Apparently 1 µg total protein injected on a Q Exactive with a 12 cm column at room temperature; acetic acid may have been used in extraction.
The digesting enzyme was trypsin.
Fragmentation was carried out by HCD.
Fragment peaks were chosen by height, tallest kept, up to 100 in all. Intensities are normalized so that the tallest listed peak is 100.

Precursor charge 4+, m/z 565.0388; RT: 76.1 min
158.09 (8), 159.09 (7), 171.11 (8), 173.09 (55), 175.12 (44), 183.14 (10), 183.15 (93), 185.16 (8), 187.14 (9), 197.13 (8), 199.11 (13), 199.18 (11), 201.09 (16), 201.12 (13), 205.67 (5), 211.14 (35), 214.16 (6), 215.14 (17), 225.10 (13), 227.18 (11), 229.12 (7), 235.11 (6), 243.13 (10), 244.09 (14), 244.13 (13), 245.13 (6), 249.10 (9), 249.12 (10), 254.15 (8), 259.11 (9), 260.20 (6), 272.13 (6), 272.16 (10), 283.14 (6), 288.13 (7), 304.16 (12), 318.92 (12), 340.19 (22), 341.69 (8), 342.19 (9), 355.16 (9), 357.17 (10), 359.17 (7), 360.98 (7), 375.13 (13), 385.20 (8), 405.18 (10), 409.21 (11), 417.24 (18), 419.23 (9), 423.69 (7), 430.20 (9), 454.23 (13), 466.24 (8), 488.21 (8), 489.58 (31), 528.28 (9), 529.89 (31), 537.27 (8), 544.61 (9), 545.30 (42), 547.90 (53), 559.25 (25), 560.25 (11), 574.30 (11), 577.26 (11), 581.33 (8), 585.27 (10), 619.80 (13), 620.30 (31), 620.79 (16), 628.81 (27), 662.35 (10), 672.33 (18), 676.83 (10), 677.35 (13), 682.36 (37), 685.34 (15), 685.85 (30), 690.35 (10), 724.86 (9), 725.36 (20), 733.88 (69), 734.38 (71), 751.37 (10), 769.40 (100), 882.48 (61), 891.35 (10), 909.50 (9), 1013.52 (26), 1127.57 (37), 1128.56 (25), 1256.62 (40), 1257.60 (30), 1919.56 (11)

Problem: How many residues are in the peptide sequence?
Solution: 20 residues in total.

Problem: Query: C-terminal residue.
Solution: Arginine, symbol R.

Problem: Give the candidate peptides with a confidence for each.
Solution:
1. TAAEFGLTPIENMLSHQLER (confidence 0.99)

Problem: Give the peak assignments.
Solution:
mz,ion
158.09,y1-NH3
171.11,internal GL
173.09,b2
175.12,y1
183.15,internal PI-CO
187.14,internal LT-CO
197.13,internal LT-H2O
199.11,internal TP
201.09,internal AE
201.12,internal LS
211.14,internal PI
215.14,internal LT
225.10,internal SH
243.13,internal IE
244.09,internal EN
244.13,b3
254.15,internal GLT-H2O
272.13,internal AAE
272.16,internal GLT
304.16,y2
340.19,internal PIE
341.69,y5²⁺
355.16,b4-H2O
359.17,internal NML
375.13,internal ENM
385.20,y6²⁺
405.18,internal AEFG
417.24,y3
419.23,internal FGLT
454.23,internal PIEN
466.24,internal LSHQ
489.58,y12³⁺
528.28,y4-NH3
545.30,y4
559.25,b6-H2O
577.26,b6
585.27,internal PIENM
619.80,y10-H2O²⁺
620.30,y10-NH3²⁺
628.81,y10²⁺
662.35,a7
672.33,b7-H2O
676.83,y11-NH3²⁺
682.36,y5
685.34,y11²⁺
690.35,b7
725.36,y12-NH3²⁺
733.88,y12²⁺
734.38,y12²⁺ 13C
769.40,y6
882.48,y7
1013.52,y8
1127.57,y9

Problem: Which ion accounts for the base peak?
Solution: The ion observed at m/z 769.40 is y6. It represents the last 6 residues (SHQLER), charge 1+.

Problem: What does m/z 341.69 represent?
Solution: For m/z 341.69, the assignment is y5²⁺: the last 5 residues (HQLER), charge 2+.

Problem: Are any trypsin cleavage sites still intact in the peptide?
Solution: None.